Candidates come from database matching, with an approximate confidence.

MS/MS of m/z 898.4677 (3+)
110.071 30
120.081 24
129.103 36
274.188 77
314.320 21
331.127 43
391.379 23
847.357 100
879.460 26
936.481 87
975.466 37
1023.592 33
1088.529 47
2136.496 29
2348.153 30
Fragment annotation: 110.07 imm(H), 120.08 imm(F), 274.19 y2, 331.13 b3, 847.36 y7, 879.46 y15++, 936.48 b8, 975.47 y8, 1088.53 y9
Top candidate: DNTIEHLLPLFLAQLKDECPEVR (0.90)
Modifications: none
Calculated mass: 2692.3894 Da
Error: -3.0 ppm
Matched intensity: 73%
Bonds covered: 6 of 22
Protein match: Serine/threonine-protein phosphatase 2A 65 kDa regulatory subunit A alpha isoform (PPP2R1A, P30153)
Residues: 359-381
Measured neutral mass: 2692.381 Da
Order not fixed by the main ion series: D1-T3, I4-L8, P9-Q14, D17-E21, V22-R23

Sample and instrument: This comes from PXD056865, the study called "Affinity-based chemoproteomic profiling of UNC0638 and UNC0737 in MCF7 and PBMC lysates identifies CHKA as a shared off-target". Species: Homo sapiens. The sample: strain: MCF7; material: whole cell lysate; extract: affinity pull-down on immobilised UNC0965 (biotinylated UNC0638). Peptides were generated by digestion with trypsin. Instrument | Q Exactive. Multiply charged fragments may be listed at their singly charged m/z, since the data were charge-deconvoluted.